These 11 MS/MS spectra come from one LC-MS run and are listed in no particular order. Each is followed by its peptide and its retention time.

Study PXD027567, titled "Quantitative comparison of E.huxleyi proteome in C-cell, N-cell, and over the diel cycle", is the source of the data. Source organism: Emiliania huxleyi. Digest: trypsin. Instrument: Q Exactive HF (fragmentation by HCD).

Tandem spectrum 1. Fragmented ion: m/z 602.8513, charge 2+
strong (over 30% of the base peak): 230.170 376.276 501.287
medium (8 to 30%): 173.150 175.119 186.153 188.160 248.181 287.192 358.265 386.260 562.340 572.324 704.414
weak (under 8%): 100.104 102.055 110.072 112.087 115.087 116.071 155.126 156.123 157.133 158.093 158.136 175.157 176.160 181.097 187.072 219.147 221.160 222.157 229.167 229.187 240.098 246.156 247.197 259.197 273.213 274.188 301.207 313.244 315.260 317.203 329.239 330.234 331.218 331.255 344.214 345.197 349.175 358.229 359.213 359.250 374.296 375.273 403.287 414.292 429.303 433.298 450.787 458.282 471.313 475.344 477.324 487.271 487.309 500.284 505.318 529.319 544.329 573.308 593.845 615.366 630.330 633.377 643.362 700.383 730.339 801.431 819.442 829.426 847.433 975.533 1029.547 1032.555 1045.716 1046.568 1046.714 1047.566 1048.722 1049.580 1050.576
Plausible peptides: {"[TMT6plex]-GVDAAGEK[TMT6plex]": "confident, 99%"}
Assignments:
imm E	102.055
intact tag	230.170
a1	259.197
b1	287.192
a2	358.265
y1-NH3	359.250
y1	376.276
b2	386.260
y2-H2O	487.309
b3	501.287
y2	505.318
y3-H2O	544.329
y3	562.340
b4	572.324
precursor-H2O++	593.845
y4-H2O	615.366
y4	633.377
b5	643.362
b6	700.383
y5	704.414
y6-H2O	801.431
y6	819.442
b7	829.426
Retention time: 30.5 min

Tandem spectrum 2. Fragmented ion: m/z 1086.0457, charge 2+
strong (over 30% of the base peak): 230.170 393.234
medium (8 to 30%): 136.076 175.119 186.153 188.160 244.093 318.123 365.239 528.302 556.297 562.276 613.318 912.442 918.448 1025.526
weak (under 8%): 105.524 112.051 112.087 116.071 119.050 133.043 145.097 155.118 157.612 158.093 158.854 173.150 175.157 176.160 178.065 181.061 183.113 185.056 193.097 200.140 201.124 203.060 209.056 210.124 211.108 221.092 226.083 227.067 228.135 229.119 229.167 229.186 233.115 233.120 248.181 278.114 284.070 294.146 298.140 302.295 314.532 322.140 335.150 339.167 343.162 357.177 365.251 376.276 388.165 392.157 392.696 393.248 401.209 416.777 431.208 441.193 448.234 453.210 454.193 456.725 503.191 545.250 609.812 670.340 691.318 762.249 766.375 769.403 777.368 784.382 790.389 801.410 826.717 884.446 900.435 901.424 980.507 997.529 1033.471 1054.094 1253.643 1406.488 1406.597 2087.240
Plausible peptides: {"[TMT6plex]-YYGGNQIIDQVENLC[Carbamidomethyl]R": "confident, 99%"}
Assignments:
imm R-NH3	112.087
imm C(cam)	133.043
imm Y	136.076
y1-NH3	158.093
y1	175.119
YG-CO internal	193.097
QV-CO internal	200.140
ID-CO internal	201.124
YG internal	221.092
QV internal	228.135
ID internal	229.119
intact tag	230.170
DQ internal	244.093
YGG internal	278.114
y2-NH3	318.123
y2	335.150
DQV internal	343.162
IDQ internal	357.177
a1	365.239
NLC[Carbamidomethyl] internal	388.165
YGGN internal	392.157
b1	393.234
y3-NH3	431.208
y3	448.234
a2	528.302
y4-NH3	545.250
b2	556.297
y4	562.276
b3	613.318
b4	670.340
y5	691.318
b5-H2O	766.375
b5	784.382
y6	790.389
a6	884.446
y7-H2O	900.435
y7-NH3	901.424
b6	912.442
y7	918.448
a7	997.529
b7	1025.526
y8	1033.471
b9	1253.643
Retention time: 187.3 min

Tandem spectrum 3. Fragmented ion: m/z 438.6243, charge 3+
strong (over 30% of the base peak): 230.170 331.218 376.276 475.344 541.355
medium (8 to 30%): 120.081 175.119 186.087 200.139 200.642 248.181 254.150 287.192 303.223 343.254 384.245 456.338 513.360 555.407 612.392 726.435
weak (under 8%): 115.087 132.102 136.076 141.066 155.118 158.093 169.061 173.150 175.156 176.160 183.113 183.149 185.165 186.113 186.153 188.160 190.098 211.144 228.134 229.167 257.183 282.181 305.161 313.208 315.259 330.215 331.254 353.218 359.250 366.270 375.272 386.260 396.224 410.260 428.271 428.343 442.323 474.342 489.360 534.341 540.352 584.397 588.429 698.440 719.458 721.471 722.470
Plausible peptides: {"[TMT6plex]-TPIANLVK[TMT6plex]": "confident, 99%"}
Assignments:
AN-CO internal	158.093
PI-CO internal	183.149
AN internal	186.087
NL-CO internal	200.139
PI internal	211.144
NL internal	228.134
intact tag	230.170
PIA internal	282.181
a1	303.223
b1	331.218
y1-NH3	359.250
y1	376.276
PIAN internal	396.224
b2-H2O	410.260
b2	428.271
y2	475.344
a3	513.360
b3	541.355
a4	584.397
y3	588.429
b4	612.392
a5	698.440
b5	726.435
Retention time: 132.9 min

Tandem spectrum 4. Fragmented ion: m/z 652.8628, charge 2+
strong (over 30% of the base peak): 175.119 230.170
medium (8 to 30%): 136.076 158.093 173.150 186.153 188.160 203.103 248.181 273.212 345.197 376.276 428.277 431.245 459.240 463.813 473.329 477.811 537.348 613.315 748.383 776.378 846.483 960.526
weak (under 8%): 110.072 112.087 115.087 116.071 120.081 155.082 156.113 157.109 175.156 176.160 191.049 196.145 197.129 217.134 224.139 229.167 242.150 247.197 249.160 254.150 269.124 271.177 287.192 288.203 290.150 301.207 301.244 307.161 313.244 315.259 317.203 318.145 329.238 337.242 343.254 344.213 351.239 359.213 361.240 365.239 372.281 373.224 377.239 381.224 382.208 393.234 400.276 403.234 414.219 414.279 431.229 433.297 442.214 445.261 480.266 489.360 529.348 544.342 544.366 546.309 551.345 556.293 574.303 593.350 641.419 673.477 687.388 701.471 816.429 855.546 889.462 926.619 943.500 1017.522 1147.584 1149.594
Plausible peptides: {"[TMT6plex]-DNPGYIQLR": "confident, 99%"}
Assignments:
imm R-NH3	112.087
imm Y	136.076
y1-H2O	157.109
y1-NH3	158.093
y1	175.119
intact tag	230.170
NPG internal	269.124
y2-NH3	271.177
y2	288.203
a1	317.203
PGY internal	318.145
b1	345.197
PGYI internal	431.229
a2	431.245
b2-NH3	442.214
b2	459.240
y4	529.348
b3	556.293
b4	613.315
a5	748.383
b5	776.378
y7	846.483
b6	889.462
y8-NH3	943.500
y8	960.526
b7	1017.522
Retention time: 82.7 min

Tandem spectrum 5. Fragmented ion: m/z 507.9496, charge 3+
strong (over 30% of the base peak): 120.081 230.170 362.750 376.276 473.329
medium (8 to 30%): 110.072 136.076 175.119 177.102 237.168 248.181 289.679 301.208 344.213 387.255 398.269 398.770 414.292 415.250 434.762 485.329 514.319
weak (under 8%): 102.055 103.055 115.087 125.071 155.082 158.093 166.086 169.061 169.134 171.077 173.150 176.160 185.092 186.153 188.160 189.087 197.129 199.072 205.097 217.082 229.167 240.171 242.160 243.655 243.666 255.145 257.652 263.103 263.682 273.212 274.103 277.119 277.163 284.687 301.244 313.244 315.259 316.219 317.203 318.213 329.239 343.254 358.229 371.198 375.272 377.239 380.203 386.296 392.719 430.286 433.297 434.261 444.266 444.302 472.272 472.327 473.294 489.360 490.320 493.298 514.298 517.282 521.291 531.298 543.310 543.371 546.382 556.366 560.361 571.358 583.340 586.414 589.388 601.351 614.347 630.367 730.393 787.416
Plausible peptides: {"[TMT6plex]-NAVSEGFDPK[TMT6plex]": "confident, 99%"}
Assignments:
imm E	102.055
imm F	120.081
intact tag	230.170
y2++	237.168
SEG internal	274.103
a1	316.219
b1	344.213
y1	376.276
a2	387.255
b2	415.250
y2	473.329
b3	514.319
b4-H2O	583.340
b4	601.351
b5	730.393
b6	787.416
Retention time: 85.8 min

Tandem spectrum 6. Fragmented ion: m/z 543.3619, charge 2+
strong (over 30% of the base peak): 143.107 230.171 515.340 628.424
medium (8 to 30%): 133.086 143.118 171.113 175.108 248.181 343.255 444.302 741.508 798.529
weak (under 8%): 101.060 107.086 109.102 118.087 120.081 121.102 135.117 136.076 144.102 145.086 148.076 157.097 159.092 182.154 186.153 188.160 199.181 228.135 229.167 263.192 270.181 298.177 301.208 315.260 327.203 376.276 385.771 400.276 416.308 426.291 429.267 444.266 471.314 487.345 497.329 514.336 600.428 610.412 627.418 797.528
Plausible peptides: {"[TMT6plex]-LTALLGIGV": "confident, 99%"}
Assignments:
y1	118.087
LG-CO internal	143.118
y2-H2O	157.097
LG internal	171.113
y2	175.108
GIG internal	228.135
intact tag	230.171
y3-H2O	270.181
a1	315.260
y4-H2O	327.203
b1	343.255
a2	416.308
b2-H2O	426.291
b2	444.302
a3	487.345
b3-H2O	497.329
b3	515.340
a4	600.428
b4-H2O	610.412
b4	628.424
b5	741.508
b6	798.529
Retention time: 237.9 min

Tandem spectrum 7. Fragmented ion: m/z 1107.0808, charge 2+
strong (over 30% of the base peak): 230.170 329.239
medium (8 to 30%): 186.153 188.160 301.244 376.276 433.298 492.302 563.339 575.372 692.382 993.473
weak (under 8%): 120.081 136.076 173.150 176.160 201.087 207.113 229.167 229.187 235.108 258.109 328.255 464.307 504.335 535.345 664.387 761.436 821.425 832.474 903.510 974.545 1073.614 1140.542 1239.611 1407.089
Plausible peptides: {"[TMT6plex]-VYAEEGDFVAAAGEAAGK[TMT6plex]": "confident, 99%"}
Assignments:
imm F	120.081
imm Y	136.076
AE internal	201.087
YA-CO internal	207.113
intact tag	230.170
YA internal	235.108
AGE internal	258.109
a1	301.244
b1	329.239
y1	376.276
y2	433.298
a2	464.307
b2	492.302
y3	504.335
a3	535.345
b3	563.339
y4	575.372
a4	664.387
b4	692.382
y6	761.436
b5	821.425
y7	832.474
y8	903.510
y9	974.545
b7	993.473
y10	1073.614
b8	1140.542
b9	1239.611
Retention time: 176.6 min

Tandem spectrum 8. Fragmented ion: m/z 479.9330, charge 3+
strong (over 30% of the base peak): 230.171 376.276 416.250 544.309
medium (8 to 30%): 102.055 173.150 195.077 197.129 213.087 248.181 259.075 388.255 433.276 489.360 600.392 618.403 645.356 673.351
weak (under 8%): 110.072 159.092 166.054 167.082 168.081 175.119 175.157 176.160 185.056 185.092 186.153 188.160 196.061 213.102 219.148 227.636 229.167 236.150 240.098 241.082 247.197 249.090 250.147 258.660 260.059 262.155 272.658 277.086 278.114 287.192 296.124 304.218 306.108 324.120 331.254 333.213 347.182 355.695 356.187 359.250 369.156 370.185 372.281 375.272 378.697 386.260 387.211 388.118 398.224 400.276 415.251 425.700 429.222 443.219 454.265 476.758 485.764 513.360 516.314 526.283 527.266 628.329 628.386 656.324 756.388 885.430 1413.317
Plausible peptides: {"[TMT6plex]-WQEM[Oxidation]EIK[TMT6plex]": "confident, 99%"}
Assignments:
imm E	102.055
imm W	159.092
intact tag	230.171
EM[Oxidation]-CO internal	249.090
EM[Oxidation]-H2O internal	259.075
EM[Oxidation] internal	277.086
y1-NH3	359.250
y1	376.276
a1	388.255
b1	416.250
y2	489.360
a2	516.314
b2	544.309
y3-H2O	600.392
y3	618.403
a3	645.356
b3-NH3	656.324
b3	673.351
b4-CH4SO	756.388
b5-CH4SO	885.430
Retention time: 94.2 min

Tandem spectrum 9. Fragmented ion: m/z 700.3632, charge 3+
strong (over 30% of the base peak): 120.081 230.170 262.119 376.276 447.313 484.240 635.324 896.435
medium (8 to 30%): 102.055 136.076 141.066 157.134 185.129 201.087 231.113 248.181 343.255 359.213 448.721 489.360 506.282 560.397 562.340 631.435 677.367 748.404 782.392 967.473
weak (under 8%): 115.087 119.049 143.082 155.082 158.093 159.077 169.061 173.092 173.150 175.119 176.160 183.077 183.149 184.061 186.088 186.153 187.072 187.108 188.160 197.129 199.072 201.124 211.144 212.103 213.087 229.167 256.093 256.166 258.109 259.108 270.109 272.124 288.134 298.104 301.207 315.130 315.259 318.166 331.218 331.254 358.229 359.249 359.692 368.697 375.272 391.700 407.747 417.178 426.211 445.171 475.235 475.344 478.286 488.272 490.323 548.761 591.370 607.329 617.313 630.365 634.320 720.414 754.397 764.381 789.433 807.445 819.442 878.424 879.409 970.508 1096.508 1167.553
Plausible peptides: {"[TMT6plex]-EFEFNAEALAADDAK[TMT6plex]": "confident, 99%"}
Assignments:
imm E	102.055
AA-CO internal	115.087
imm F	120.081
AA internal	143.082
AL-CO internal	157.134
NA-CO internal	158.093
AD-CO internal	159.077
AE-CO internal	173.092
AE-H2O internal	183.077
AL internal	185.129
NA internal	186.088
AD internal	187.072
AE internal	201.087
intact tag	230.170
ALA internal	256.166
AAD internal	258.109
FN internal	262.119
AEA internal	272.124
NAE internal	315.130
a1	331.218
b1	359.213
y1-NH3	359.249
y1	376.276
y2	447.313
a2	478.286
b2-H2O	488.272
b2	506.282
y3	562.340
a3	607.329
b3-H2O	617.313
b3	635.324
y4	677.367
y5	748.404
a4	754.397
b4-H2O	764.381
b4	782.392
y6	819.442
b5-H2O	878.424
b5-NH3	879.409
b5	896.435
b6	967.473
b7	1096.508
b8	1167.553
Retention time: 182.6 min

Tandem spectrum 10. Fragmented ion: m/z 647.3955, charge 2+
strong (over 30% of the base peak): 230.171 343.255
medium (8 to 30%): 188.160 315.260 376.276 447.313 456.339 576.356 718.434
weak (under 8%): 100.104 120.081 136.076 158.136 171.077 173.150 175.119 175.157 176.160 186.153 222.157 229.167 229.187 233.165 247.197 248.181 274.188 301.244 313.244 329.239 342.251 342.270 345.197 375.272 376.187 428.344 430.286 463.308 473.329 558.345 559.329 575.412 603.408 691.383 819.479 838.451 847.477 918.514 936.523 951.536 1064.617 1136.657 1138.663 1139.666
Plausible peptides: {"[TMT6plex]-LLFDEAK[TMT6plex]": "confident, 99%"}
Assignments:
imm F	120.081
intact tag	230.171
a1	315.260
b1	343.255
LFD internal	376.187
y1	376.276
a2	428.344
y2-NH3	430.286
y2	447.313
b2	456.339
y3-H2O	558.345
y3-NH3	559.329
a3	575.412
y3	576.356
b3	603.408
y4	691.383
b4	718.434
a5	819.479
y5	838.451
b5	847.477
b6	918.514
y6	951.536
Retention time: 152.1 min

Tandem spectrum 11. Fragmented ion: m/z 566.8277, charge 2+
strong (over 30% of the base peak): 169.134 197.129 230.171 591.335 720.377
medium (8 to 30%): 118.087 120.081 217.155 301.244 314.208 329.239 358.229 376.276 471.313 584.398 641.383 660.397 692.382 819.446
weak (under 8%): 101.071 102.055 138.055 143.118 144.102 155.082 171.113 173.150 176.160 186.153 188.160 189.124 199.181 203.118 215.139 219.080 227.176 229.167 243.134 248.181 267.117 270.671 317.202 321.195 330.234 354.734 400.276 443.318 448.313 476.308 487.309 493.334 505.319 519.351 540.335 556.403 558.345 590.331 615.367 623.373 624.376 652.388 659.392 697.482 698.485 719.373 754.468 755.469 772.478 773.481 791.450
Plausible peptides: {"[TMT6plex]-VFDEVPVV": "confident, 99%"}
Assignments:
imm E	102.055
y1	118.087
imm F	120.081
y2	217.155
intact tag	230.171
a1	301.244
y3	314.208
b1	329.239
a2	448.313
b2	476.308
b3	591.335
a4	692.382
b4	720.377
a5	791.450
b5	819.446
Probably mixed in: [TMT6plex]-QISTLLGAV (2+, m/z 565.85): y2 189.124, b2 471.313, b3 558.345, b4 659.392, y7 660.397, b5 772.478, y8 773.481
Retention time: 204.8 min